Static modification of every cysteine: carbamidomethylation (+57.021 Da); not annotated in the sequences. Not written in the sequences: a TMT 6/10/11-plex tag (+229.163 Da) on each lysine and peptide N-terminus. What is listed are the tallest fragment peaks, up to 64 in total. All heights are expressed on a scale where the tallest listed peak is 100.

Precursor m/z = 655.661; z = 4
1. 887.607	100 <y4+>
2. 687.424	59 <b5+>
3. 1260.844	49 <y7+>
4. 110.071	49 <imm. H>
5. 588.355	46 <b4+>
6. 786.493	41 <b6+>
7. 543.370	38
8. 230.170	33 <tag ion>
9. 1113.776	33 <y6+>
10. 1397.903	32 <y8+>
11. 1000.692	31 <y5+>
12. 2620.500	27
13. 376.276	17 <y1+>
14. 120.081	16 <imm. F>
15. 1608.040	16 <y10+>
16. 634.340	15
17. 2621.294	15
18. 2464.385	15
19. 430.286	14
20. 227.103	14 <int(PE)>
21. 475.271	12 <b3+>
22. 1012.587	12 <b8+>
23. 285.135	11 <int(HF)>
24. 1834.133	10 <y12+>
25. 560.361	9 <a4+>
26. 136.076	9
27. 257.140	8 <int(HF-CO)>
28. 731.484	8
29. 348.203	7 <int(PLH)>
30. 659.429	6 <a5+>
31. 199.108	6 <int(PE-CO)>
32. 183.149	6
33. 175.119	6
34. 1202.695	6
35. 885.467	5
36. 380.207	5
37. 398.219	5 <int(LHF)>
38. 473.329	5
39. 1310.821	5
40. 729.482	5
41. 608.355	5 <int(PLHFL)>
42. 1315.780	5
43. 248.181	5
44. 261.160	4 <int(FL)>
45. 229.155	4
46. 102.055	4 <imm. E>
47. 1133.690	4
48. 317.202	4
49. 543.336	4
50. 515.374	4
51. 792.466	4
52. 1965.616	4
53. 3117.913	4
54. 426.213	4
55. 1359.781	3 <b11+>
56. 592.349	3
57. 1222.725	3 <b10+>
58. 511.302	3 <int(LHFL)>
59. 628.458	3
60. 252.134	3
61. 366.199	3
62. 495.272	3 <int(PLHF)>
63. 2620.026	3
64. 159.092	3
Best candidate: GTSIVVPEPLHFLLPGKK (firm, 99%)
Mods: only the fixed ones | Theoretical neutral mass: 2618.6132 Da | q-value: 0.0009 | Protein: Ufm1-specific protease 2 (UFSP2, Q9NUQ7) | Location: 190-207 | Organism: Homo sapiens | Order taken from the database: G1-S3, P7-E8, P9-L10, P15-K17

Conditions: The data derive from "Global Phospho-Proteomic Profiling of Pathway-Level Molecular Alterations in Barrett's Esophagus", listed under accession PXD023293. The biological source of the sample is Homo sapiens. Sample details: material: esophageal biopsy; multiplexed: Barrett's esophagus, paired adjacent normal and non-Barrett's control biopsies. Protease for the digest: trypsin. Tandem mass spectra were obtained on Q Exactive HF-X. The peak lists were processed by MaxQuant, which moves fragments of known charge to their 1+ m/z.